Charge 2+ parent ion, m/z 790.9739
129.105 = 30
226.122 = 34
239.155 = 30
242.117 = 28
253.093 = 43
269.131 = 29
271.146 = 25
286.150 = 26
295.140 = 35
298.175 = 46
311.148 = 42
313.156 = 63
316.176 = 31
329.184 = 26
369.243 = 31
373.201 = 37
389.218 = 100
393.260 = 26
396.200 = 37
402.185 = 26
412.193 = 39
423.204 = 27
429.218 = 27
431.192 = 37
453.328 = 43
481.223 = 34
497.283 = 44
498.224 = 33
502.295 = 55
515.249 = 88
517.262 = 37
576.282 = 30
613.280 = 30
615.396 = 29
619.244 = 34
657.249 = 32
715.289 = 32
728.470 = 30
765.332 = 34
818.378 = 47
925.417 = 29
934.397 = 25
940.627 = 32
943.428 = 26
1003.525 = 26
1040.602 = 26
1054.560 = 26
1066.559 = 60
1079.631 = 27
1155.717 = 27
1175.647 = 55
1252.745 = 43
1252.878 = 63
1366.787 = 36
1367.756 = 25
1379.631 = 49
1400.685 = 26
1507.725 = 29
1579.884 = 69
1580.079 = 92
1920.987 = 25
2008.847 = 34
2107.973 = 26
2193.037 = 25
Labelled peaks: y4 at 389.22 | y5 at 502.30 | y7 at 728.47 | y9 at 940.63 | y11 at 1155.72 | y12 at 1252.75 | y13 at 1366.79 | b3 at 329.18 | b10 at 1079.63
Putative peptide: LTNPNTVIILIGNKA - 0.99
Formula: C71H125N19O21
Precursor error: +2.2 ppm
Share of listed intensity explained: 16%
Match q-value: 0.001
Source protein: Ras-related protein Rab-14 (RAB14, P61106)
Observed mass: 1579.933 Da

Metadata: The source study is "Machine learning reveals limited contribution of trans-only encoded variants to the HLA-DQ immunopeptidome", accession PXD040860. The sample analysed here came from Homo sapiens. The sample: run type: fraction series; strain: IHW09052; material: HLA-homozygous B lymphoblastoid cells; medium: RPMI with 15% fetal bovine serum and sodium pyruvate; extract: HLA-DQ-bound peptides (SPVL3 antibody affinity eluate); fraction: RP-HPLC fraction 23. Enzyme field: none; sample not digested. Acquired on TripleTOF 5600.